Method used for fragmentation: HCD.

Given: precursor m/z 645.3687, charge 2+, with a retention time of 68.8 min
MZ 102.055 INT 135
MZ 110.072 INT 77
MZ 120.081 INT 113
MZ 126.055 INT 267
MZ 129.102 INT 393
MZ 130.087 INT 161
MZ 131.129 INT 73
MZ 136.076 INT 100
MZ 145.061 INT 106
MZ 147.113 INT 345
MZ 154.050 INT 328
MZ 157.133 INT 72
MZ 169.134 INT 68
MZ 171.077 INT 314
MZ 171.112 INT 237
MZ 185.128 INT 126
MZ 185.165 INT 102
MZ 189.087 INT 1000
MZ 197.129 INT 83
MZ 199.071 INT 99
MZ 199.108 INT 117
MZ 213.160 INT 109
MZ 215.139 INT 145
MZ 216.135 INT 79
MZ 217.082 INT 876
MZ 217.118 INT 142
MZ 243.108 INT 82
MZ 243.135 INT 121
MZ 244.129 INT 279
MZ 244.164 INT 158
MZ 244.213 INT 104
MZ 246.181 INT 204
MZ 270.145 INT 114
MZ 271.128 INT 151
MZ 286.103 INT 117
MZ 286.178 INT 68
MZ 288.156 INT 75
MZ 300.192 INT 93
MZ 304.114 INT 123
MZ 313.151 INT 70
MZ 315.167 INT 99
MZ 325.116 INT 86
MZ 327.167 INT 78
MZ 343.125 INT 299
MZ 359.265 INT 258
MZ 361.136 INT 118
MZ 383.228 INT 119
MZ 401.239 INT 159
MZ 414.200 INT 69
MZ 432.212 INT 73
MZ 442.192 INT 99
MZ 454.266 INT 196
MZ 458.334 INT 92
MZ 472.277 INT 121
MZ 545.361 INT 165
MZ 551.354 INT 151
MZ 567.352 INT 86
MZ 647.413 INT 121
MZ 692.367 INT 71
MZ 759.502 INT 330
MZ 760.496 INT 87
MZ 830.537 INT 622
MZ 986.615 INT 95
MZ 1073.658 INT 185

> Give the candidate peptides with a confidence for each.
#1 SESGVALTSVLVK (prob. 0.99)

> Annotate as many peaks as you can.
Imm-E 102.055
y1-H2O 129.102
y1-NH3 130.087
internal SG 145.061
y1 147.113
internal AL-CO 157.133
internal VA 171.112
internal AL 185.128
internal VL-CO 185.165
a2 189.087
internal LT-H2O 197.129
b2-H2O 199.071
internal VL 213.160
internal LT 215.139
b2 217.082
internal SGV 244.129
y2 246.181
internal TSV-H2O 270.145
b3-H2O 286.103
internal ALT 286.178
internal TSV 288.156
internal SVL 300.192
b3 304.114
internal SGVA 315.167
b4-H2O 343.125
y3 359.265
b4 361.136
internal LTSV 401.239
b5-H2O 442.192
y4 458.334
y5 545.361
y7 759.502
y8 830.537
y10 986.615
y11 1073.658